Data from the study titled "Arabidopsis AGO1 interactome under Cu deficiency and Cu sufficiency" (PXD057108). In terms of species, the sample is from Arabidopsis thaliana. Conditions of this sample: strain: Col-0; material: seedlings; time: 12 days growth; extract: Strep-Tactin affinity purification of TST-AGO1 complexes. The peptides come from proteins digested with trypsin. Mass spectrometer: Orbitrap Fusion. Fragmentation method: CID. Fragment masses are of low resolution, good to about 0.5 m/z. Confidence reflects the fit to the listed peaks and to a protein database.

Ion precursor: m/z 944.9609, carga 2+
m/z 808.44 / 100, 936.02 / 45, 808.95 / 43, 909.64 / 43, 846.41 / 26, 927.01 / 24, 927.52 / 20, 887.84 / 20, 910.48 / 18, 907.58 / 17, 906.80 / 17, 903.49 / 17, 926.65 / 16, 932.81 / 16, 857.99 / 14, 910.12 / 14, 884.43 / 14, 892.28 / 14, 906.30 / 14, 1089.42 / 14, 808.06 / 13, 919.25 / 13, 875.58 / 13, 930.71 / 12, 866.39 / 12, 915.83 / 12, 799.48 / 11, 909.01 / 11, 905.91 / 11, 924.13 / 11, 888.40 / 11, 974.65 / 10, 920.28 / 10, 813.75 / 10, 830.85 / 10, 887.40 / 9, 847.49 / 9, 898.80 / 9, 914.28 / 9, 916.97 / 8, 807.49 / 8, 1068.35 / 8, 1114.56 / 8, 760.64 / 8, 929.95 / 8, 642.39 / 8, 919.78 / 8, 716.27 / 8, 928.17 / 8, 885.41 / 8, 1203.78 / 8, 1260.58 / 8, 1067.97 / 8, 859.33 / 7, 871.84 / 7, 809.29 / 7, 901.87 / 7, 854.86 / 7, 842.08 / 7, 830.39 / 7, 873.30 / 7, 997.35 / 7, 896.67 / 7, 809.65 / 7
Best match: SSVPSN(deam)NIDGAPSSVELSK (20%); else SSVPSNN(deam)IDGAPSSVELSK (15%); else other (65%)
Positional isomers that this scan does not fully resolve.
Peak assignments, taking the likeliest candidate: 716.27 y(14)++, 808.44 y(16)++, 846.41 y(8), 847.49 y(8) 13C, 857.99 y(17)++, 936.02 precursor-H2O++, 974.65 y(10), 1089.42 y(11)